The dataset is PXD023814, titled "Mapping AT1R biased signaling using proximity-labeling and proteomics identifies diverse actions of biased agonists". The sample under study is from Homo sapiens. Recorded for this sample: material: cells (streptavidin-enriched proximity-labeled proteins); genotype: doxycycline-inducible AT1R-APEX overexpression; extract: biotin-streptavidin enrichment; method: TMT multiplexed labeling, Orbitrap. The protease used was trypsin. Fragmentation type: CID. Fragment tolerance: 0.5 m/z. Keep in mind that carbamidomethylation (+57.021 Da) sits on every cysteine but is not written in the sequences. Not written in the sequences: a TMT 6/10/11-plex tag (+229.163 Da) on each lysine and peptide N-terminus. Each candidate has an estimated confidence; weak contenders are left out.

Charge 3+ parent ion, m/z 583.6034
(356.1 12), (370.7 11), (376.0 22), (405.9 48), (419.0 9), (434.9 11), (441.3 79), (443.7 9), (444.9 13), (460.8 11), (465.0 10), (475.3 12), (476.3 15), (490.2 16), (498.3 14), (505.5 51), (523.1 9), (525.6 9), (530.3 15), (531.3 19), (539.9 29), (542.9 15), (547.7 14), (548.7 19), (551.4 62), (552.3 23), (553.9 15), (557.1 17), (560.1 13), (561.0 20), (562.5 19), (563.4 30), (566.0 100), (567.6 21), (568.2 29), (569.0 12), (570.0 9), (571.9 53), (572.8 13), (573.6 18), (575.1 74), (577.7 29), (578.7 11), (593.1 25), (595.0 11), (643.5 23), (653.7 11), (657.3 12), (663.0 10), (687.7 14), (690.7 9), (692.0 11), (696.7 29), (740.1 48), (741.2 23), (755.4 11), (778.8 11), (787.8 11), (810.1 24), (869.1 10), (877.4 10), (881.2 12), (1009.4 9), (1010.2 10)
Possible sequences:
  CYSVAAQFEECR [probable]
Modified residues: only the fixed ones
Calculated monoisotopic mass: 1747.7861 Da
Error: +1.3 ppm
Share of listed intensity explained: 24%
Bond coverage: 6 of 11
Source protein: DnaJ homolog subfamily C member 13 (DNAJC13, O75165)
Residues whose order the peaks leave open: C1-V4, E10-C11
Annotation: {"y4": 593.1, "y5": 740.1, "y6 2+": 434.9, "y8": 1010.2, "b6": 881.2, "b6 2+": 441.3, "b7": 1009.4, "b9 2+": 643.5, "b11 2+": 787.8, "b7 2+ or y8 2+": 505.5, "parent-H2O 3+": 577.7, "y5 13C": 741.2}